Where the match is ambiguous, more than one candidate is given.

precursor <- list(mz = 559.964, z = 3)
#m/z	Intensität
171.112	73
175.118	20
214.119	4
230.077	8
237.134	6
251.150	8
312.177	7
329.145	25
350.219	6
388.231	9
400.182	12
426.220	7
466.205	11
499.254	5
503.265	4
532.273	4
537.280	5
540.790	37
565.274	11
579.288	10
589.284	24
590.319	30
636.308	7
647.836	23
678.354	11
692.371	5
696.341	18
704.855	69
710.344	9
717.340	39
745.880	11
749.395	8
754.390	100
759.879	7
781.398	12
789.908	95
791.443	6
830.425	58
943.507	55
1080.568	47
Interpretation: VAVNDVHLLQYNHR [0.99]
Chemical formula: C74H116N24O21
Bonds covered: 13 of 13
Order not fixed by the main ion series: none
Annotated peaks: [(754.390, "y(12)++"), (789.908, "y(13)++"), (171.112, "b(2)+"), (704.855, "y(11)++"), (830.425, "y(6)+"), (943.507, "y(7)+"), (1080.568, "y(8)+"), (717.340, "y(5)+"), (540.790, "y(8)++"), (590.319, "y(9)++"), (329.145, "internal-VND"), (589.284, "y(4)+"), (647.836, "y(10)++"), (175.118, "y(1)+"), (696.341, "y(11)-NH3++"), (400.182, "internal-AVND"), (781.398, "y(13)-NH3++"), (745.880, "y(12)-NH3++"), (466.205, "internal-NDVH"), (251.150, "internal-HL"), (230.077, "internal-ND"), (426.220, "y(3)+"), (312.177, "y(2)+"), (237.134, "internal-VH"), (350.219, "internal-VHL"), (499.254, "b(5)+"), (214.119, "internal-VN"), (532.273, "y(8)-NH3++"), (503.265, "y(12)+++")]

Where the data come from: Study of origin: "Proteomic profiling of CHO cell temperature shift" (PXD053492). Biological source: Cricetulus griseus. Experimental condition: strain: CHO-K1 (monoclonal antibody producing); material: cells; medium: SFM-II; treatment: 37 °C (no shift). Digest: trypsin. Acquisition details: instrument Orbitrap Eclipse, fragmentation HCD.